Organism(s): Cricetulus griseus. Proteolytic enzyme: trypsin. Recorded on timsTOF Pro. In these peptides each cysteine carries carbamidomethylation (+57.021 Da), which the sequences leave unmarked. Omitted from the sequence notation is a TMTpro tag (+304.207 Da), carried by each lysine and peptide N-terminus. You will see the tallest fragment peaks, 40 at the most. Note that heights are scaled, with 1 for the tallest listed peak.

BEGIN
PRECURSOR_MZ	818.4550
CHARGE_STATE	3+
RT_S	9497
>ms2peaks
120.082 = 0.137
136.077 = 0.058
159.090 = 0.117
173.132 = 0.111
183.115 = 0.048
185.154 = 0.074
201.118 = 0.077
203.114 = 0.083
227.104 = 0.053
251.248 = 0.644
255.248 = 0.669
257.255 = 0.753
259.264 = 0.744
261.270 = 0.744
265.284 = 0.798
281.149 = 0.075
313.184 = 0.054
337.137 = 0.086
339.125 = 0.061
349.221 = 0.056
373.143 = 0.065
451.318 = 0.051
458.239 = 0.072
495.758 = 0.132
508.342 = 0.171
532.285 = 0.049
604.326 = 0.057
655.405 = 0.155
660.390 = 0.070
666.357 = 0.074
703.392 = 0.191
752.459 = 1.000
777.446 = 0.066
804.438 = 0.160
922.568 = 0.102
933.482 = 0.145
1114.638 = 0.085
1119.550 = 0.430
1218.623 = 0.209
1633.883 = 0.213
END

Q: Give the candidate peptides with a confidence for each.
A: PSDVTEGEVISLGLPFGK (prob. 90%)

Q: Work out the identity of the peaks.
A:
y1: 451.318
y2: 508.342
y3: 655.405
y4: 752.459
y6: 922.568
b3: 604.326
b4: 703.392
b5: 804.438
b6: 933.482
b8: 1119.550
b9: 1218.623
imm. F: 120.082

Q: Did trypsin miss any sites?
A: No site was missed.